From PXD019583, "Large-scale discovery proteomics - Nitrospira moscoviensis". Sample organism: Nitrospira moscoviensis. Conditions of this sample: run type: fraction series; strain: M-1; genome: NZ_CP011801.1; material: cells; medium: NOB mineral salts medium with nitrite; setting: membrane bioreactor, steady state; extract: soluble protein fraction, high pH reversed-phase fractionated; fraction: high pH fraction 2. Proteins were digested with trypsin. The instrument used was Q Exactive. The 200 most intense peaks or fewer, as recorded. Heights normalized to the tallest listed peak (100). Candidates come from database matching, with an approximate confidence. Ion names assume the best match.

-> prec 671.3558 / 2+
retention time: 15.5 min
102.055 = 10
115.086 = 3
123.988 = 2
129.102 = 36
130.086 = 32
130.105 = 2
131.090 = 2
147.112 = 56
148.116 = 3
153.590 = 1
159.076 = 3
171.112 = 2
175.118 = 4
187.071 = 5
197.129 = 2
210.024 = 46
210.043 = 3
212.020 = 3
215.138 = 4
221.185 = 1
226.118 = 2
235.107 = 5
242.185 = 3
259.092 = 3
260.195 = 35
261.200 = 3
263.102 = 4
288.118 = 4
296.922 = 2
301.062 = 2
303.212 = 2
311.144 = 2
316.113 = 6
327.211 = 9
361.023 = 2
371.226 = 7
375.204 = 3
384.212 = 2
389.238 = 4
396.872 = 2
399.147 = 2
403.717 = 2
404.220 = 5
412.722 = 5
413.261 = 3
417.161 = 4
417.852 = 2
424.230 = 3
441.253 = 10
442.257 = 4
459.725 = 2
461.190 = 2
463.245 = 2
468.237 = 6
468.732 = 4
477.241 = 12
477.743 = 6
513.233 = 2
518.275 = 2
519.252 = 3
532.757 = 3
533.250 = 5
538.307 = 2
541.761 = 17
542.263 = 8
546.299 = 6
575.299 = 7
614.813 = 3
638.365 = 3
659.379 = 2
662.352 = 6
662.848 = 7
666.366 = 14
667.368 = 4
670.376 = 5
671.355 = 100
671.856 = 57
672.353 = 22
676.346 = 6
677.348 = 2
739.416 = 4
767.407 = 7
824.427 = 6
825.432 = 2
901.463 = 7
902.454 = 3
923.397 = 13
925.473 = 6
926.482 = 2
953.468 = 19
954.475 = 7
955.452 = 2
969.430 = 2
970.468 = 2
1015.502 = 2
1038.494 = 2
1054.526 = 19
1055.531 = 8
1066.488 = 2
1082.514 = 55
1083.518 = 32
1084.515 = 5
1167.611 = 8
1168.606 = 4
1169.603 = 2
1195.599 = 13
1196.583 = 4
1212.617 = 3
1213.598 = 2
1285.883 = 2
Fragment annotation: 147.112 = y1 +K | 260.195 = y2 +I | 389.238 = y3 +E | 518.275 = y4 +E | 575.299 = y5 +G | 676.346 = y6 +T | 901.463 = y8 +PQ | 1015.502 = y9 +N | 614.813 = y11 2+ +GR | 171.112 = b2 +IG | 327.211 = b3 +R | 441.253 = b4 +N | 538.307 = b5 +P | 666.366 = b6 +Q | 767.407 = b7 +T | 384.212 = b7 2+ | 824.427 = b8 +G | 412.722 = b8 2+ | 953.468 = b9 +E | 477.241 = b9 2+ | 1082.514 = b10 +E | 541.761 = b10 2+ | 1195.599 = b11 +I | 129.102 = y1-H2O | 130.086 = y1-NH3 | 242.185 = y2-H2O | 371.226 = y3-H2O | 424.230 = b4-NH3 | 375.204 = b7-H2O 2+ | 403.717 = b8-H2O 2+ | 468.237 = b9-H2O 2+ | 468.732 = b9-NH3 2+ | 532.757 = b10-H2O 2+ | 533.250 = b10-NH3 2+ | 413.261 = a4 | 638.365 = a6 | 739.416 = a7 | 925.473 = a9 | 1054.526 = a10 | 1167.611 = a11 | 662.352 = precursor-H2O 2+ | 662.848 = precursor-NH3 2+ | 671.355 = precursor 2+ | 159.076 = int(TG) | 187.071 = int(GE) | 226.118 = int(PQ) | 259.092 = int(EE) | 288.118 = int(TGE) | 316.113 = int(GEE) | 417.161 = int(TGEE) | 102.055 = immonium E | 130.105 = y1-H2O M+1 | 131.090 = y1-NH3 M+1 | 148.116 = y1 M+1 | 261.200 = y2 M+1 | 442.257 = b4 M+1 | 477.743 = b9 2+ M+1 | 542.263 = b10 2+ M+1 | 667.368 = b6 M+1 | 671.856 = precursor 2+ M+1 | 672.353 = precursor 2+ M+2 | 677.348 = y6 M+1 | 825.432 = b8 M+1 | 926.482 = a9 M+1 | 954.475 = b9 M+1 | 1055.531 = a10 M+1 | 1083.518 = b10 M+1 | 1084.515 = b10 M+2 | 1168.606 = a11 M+1 | 1169.603 = a11 M+2
Likeliest peptide: IGRNPQTGEEIK
Match confidence: 99%
Modified residues: none
Molecular formula: C56H96N18O20
Explained intensity: 83%
Protein: Viral histone-like protein (hupB, A0A0K2GIF8)
Protein positions: 61-72
Measured neutral mass: 1340.697 Da
Residues whose order the peaks leave open: none